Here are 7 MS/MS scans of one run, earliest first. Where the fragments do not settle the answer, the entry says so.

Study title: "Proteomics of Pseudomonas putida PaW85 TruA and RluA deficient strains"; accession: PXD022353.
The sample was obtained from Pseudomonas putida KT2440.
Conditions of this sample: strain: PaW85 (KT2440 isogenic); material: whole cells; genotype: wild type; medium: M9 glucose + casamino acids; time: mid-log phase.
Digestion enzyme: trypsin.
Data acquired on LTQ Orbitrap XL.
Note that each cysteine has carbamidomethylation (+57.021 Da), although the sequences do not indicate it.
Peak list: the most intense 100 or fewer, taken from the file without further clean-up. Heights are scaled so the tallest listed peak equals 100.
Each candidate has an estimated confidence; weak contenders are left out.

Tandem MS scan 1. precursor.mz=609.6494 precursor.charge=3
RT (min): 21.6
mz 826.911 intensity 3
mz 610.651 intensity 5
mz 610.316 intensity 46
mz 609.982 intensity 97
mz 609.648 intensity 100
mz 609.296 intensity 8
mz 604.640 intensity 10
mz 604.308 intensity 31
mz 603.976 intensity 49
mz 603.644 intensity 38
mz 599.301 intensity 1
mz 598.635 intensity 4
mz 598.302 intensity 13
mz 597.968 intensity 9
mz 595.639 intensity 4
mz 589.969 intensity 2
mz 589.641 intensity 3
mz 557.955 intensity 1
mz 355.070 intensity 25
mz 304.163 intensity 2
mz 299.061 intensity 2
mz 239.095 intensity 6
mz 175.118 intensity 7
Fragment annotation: none made
ID: none found

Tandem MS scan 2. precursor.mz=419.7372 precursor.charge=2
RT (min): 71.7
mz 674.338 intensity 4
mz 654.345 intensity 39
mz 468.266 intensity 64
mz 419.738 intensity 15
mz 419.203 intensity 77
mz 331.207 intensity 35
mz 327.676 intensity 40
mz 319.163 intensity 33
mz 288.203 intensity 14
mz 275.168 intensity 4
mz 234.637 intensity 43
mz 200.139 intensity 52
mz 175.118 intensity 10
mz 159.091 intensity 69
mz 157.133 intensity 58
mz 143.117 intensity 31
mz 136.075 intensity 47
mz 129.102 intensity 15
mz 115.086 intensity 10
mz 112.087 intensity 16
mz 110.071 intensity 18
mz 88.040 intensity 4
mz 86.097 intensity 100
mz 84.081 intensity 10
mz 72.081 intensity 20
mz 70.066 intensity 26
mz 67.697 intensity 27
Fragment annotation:
y1	175.118
y3	331.207
y4	468.266
y4(2+)	234.637
y5	654.345
y5(2+)	327.676
y5-17(2+)	319.163
a2	157.133
parent(2+)	419.738
imm(V)	72.081
imm(L/I)	86.097
imm(H)	110.071
imm(R-17)	112.087
imm(W)	159.091
ID: ALWHGVR
Confidence: leaning

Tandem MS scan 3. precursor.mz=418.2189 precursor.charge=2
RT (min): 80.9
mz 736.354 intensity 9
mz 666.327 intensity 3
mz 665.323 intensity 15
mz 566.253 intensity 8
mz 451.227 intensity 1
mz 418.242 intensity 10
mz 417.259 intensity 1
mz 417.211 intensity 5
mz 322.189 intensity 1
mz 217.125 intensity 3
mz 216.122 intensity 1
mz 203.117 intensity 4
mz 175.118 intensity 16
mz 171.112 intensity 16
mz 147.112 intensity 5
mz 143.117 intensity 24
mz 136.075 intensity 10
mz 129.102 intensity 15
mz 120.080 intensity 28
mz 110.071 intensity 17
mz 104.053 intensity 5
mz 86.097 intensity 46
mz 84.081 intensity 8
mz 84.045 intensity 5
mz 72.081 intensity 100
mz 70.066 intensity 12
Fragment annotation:
y1	175.118
y2	322.189
y3	451.227
y4	566.253
y5	665.323
y6	736.354
b2	171.112
a2	143.117
imm(V)	72.081
imm(E-18)	84.045
imm(F)	120.080
y5 13C	666.327
ID: VAVDEFR
Confidence: leaning
Competing matches: AVVDEFR (doubtful)

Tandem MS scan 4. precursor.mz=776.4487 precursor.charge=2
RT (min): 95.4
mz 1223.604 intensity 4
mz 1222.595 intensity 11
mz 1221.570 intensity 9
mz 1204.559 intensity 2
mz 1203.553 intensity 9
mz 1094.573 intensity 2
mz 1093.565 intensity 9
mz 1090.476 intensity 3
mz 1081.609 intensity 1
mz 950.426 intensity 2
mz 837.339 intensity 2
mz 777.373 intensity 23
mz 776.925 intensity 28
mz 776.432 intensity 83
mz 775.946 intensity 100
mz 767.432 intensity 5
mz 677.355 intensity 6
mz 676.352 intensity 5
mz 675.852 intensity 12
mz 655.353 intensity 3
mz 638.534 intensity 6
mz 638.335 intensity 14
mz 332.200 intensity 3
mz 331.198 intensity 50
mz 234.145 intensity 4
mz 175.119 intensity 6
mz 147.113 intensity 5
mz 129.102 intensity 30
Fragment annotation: none made
ID: no reliable match

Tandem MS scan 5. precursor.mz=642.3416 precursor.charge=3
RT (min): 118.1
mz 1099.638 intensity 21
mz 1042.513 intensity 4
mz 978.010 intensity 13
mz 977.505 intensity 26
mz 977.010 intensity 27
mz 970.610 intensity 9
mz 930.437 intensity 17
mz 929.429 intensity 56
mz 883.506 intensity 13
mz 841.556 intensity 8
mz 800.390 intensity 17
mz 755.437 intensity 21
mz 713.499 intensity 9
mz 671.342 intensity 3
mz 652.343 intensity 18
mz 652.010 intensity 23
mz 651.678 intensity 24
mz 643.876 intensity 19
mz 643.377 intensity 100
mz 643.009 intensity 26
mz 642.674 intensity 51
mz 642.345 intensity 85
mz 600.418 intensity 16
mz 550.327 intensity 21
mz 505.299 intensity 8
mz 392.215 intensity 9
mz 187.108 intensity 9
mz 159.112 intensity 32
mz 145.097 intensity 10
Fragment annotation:
y4	392.215
y5	505.299
y7	755.437
y8	883.506
b6	671.342
b7	800.390
b8	929.429
b9	1042.513
y2-17	187.108
b8 13C	930.437
ID: RQDLTGEEIQLHLSTGK
Confidence: leaning
Competing matches: RQDLASEEIQLHLSTGK (doubtful)

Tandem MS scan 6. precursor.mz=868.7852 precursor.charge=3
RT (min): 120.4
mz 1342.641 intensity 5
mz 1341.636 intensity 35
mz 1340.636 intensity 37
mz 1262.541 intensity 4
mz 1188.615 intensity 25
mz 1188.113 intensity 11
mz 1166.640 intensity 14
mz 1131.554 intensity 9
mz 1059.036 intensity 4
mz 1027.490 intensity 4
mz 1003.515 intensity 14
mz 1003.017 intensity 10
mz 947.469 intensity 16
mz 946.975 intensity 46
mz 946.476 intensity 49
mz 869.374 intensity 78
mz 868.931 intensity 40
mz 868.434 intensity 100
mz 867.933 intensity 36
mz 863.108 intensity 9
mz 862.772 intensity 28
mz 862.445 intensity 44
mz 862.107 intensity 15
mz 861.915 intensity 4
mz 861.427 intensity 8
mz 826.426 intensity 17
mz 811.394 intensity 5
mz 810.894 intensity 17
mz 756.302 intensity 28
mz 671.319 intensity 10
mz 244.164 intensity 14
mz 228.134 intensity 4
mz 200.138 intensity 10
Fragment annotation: none made
ID: not identified

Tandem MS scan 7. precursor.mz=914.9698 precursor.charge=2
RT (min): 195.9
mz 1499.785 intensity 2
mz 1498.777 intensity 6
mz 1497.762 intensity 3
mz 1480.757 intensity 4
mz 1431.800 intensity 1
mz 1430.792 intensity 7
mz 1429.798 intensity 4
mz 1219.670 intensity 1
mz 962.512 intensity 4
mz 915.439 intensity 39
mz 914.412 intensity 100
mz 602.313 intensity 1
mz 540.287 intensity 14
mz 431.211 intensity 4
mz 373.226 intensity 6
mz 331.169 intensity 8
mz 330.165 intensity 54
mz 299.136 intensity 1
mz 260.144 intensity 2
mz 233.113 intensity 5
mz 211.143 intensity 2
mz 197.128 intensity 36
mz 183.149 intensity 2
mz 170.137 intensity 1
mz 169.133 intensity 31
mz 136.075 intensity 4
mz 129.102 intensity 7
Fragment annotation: none made
ID: unidentified